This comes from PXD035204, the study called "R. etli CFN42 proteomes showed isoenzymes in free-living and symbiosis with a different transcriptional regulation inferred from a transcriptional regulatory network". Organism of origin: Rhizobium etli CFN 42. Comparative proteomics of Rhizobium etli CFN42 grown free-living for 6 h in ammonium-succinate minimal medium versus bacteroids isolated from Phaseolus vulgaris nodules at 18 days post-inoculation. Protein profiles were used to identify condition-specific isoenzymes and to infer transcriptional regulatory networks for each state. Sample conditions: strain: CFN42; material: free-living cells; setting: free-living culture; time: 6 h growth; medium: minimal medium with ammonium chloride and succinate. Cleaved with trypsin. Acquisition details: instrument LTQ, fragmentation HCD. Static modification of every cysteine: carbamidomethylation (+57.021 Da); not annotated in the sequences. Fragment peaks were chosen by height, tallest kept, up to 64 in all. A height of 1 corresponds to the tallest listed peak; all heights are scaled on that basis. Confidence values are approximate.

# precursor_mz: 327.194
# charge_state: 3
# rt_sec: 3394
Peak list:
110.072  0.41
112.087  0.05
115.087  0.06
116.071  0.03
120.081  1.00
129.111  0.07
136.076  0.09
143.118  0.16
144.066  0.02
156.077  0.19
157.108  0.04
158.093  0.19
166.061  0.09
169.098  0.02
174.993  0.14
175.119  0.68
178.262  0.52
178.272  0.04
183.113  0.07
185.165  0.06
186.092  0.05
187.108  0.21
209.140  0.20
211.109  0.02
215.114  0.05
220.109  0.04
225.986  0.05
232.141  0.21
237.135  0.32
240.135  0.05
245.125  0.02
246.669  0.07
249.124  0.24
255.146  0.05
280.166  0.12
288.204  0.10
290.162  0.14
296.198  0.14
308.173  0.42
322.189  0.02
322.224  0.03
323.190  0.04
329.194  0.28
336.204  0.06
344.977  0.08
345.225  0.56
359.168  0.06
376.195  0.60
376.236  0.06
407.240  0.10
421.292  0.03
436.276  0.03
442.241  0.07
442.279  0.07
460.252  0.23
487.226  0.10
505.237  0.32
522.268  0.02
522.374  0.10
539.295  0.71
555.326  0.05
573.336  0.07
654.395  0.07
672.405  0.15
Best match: AVHVIDGIR
Probability correct: 0.99
Mods: none
Formula: C43H74N14O12
Theoretical neutral mass: 978.5611 Da
Explained intensity: 34%
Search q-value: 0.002
Protein match: Hypothetical conserved protein (RHE_CH03055, Q2K5R4)
Location: 267-275
Protein's organism: Rhizobium etli
Observed mass: 978.560 Da
Residues the ladder does not order: A1-H3
Peak annotations: {"175.12": "y1", "288.20": "y2", "345.23": "y3", "460.25": "y4", "573.34": "y5", "672.41": "y6", "308.17": "b3", "407.24": "b4", "157.11": "y1-H2O", "158.09": "y1-NH3", "442.24": "y4-H2O", "555.33": "y5-H2O", "654.40": "y6-H2O", "290.16": "b3-H2O", "143.12": "a2", "336.20": "int VHV", "110.07": "immonium H", "112.09": "immonium R-NH3"}